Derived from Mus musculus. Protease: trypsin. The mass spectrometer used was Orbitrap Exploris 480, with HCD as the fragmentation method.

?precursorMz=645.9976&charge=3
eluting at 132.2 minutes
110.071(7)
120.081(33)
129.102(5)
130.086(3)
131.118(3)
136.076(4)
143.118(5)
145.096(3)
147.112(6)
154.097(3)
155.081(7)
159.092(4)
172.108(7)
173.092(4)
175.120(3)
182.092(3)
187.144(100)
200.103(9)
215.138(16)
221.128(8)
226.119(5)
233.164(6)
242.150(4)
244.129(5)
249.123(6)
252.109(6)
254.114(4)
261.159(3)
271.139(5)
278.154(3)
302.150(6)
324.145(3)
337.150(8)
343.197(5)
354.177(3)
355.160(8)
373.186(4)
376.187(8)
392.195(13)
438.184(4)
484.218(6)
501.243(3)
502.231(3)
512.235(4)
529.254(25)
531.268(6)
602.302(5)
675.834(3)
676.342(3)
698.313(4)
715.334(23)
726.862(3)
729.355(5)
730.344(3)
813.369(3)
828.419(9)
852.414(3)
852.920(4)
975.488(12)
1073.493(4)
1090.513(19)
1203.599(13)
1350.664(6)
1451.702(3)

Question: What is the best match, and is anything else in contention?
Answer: TLQAATFLDFLWHNMK
How sure: 99%

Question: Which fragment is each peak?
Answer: 110.071 imm(H) | 120.081 imm(F) | 129.102 y1-H2O | 130.086 y1-NH3 | 145.096 internal AT-CO | 147.112 y1 | 155.081 internal AT-H2O | 159.092 imm(W) | 172.108 internal QA-CO | 173.092 internal AT | 187.144 a2 | 200.103 internal QA | 215.138 b2 | 221.128 internal TF-CO | 226.119 internal AAT-H2O | 233.164 internal FL-CO | 242.150 internal LQ | 244.129 internal AAT | 249.123 internal TF | 252.109 internal HN | 261.159 internal FL | 271.139 internal QAA | 278.154 y2 | 324.145 internal WH | 343.197 b3 | 376.187 internal FLD | 392.195 y3 | 438.184 internal WHN | 529.254 y4 | 602.302 y9++ | 675.834 y10++ | 676.342 y10++ 13C | 698.313 y5-NH3 | 715.334 y5 | 828.419 y6 | 852.414 y14-H2O++ | 852.920 y14-NH3++ | 975.488 y7 | 1073.493 y8-NH3 | 1090.513 y8 | 1203.599 y9 | 1350.664 y10 | 1451.702 y11

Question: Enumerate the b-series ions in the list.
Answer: b2 and b3.

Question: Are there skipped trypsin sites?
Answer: It has none.

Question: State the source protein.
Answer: Transducin beta-like protein 3 (Tbl3, Q8C4J7), residues 774 to 789.

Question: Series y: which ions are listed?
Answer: y1, y2, y3, y4, y5, y6, y7, y8, y9, y10 and y11.